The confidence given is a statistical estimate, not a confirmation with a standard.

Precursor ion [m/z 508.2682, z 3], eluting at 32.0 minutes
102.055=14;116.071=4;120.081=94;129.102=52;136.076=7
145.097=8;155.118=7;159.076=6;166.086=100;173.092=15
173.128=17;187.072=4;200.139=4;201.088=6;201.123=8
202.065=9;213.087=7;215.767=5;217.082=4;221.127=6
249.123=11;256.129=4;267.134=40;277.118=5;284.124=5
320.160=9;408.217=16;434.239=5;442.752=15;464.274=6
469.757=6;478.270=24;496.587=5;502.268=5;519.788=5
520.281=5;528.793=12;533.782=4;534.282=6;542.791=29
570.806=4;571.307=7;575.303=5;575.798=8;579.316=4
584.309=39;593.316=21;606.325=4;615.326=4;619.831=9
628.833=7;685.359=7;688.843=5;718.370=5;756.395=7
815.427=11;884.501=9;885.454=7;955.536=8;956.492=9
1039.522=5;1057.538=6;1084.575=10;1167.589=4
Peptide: KAGARALTDAETATF
P(correct): 0.99
Elemental formula: C65H107N19O23
Calculated mass: 1521.7787 Da
Error: +2.7 ppm
Explained intensity: 65%
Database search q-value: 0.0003
Protein match: Parvalbumin (D2KQG1)
Location: 72-86
Neutral mass: 1521.783 Da
Assigned peaks: 102.055 [imm E] | 120.081 [b_3-H2O++] | 145.097 [internal-TA-CO] | 159.076 [internal-DA-CO] | 166.086 [y_1+] | 173.092 [internal-TA] | 187.072 [internal-DA] | 200.139 [b_2+] | 201.088 [internal-AE] | 217.082 [internal-TD] | 249.123 [y_2-H2O+] | 267.134 [y_2+] | 320.160 [y_3-H2O+] | 434.239 [b_9-NH3++] | 442.752 [b_9++] | 469.757 [b_10-NH3++] | 478.270 [b_10++] | 502.268 [precursor-H2O+++] | 533.782 [b_11-H2O++] | 534.282 [b_11-NH3++] | 542.791 [b_11++] | 584.309 [b_12-H2O++] | 593.316 [b_12++] | 619.831 [b_13-H2O++] | 628.833 [b_13++] | 688.843 [y_14-H2O++] | 884.501 [b_9+] | 955.536 [b_10+] | 1084.575 [b_11+]

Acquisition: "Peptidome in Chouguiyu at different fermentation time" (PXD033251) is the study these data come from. The sample is from Siniperca chuatsi. Sample details: material: fermented fish (Chouguiyu); treatment: spontaneous fermentation; time: 8 days fermentation; extract: peptide extract (0.01 M HCl, ethanol deproteinised). Data were acquired on peptides that had not been treated with a protease. Peptides were fragmented with HCD and the spectra were recorded on Q Exactive HF.